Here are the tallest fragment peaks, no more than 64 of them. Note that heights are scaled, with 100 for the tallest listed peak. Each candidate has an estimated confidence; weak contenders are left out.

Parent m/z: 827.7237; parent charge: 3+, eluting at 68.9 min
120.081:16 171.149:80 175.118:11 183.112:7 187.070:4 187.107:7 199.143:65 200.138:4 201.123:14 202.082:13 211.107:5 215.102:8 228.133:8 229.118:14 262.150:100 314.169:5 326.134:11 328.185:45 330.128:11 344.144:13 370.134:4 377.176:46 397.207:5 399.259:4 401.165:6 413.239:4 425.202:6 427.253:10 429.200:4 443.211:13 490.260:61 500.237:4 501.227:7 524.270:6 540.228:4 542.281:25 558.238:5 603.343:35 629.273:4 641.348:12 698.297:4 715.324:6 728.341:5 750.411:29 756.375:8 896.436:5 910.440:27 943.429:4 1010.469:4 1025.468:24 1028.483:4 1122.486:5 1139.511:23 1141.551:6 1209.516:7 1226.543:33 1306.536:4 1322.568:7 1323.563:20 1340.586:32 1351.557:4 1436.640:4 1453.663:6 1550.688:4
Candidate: VVEVDVDASNLNSNDC[Carbamidomethyl]FILDSR
Confidence in the match: very strong
Modified residues: carbamidomethylation on C16
Molecular formula: C103H165N29O40S
Calculated mass: 2480.1489 Da
Precursor mass error: +0.1 ppm
Intensity explained: 91%
Backbone bonds with an ion: 18 of 21
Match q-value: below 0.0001
Observed mass: 2480.149 Da
Residues the ladder does not order: A8-N10
Fragment matches: 120.081 -> imm. F, 171.149 -> a2, 175.118 -> y1, 187.070 -> DA internal, 187.107 -> VD-CO internal, 199.143 -> b2, 200.138 -> NL-CO internal, 201.123 -> VE-CO internal, 202.082 -> SN internal, 211.107 -> VE-H2O internal, 215.102 -> VD internal, 228.133 -> NL internal, 229.118 -> VE internal, 262.150 -> y2, 314.169 -> VDV internal, 326.134 -> EVD-H2O internal, 328.185 -> b3, 330.128 -> DVD internal, 344.144 -> EVD internal, 377.176 -> y3, 399.259 -> a4, 401.165 -> DVDA internal, 427.253 -> b4, 443.211 -> VEVD internal, 490.260 -> y4, 524.270 -> b5-H2O, 542.281 -> b5, 603.343 -> y5, 641.348 -> b6, 750.411 -> y6, 756.375 -> b7, 896.436 -> b9-H2O, 910.440 -> y7, 1010.469 -> b10-H2O, 1025.468 -> y8, 1028.483 -> b10, 1122.486 -> y9-NH3, 1139.511 -> y9, 1209.516 -> y10-NH3, 1226.543 -> y10, 1322.568 -> y11-H2O, 1323.563 -> y11-NH3, 1340.586 -> y11, 1436.640 -> y12-NH3, 1453.663 -> y12, 1550.688 -> y13-NH3

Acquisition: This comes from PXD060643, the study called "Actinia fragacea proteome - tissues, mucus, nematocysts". Sample: Actinia fragacea. Protein cleavage by trypsin. The mass spectrometer was Q Exactive HF.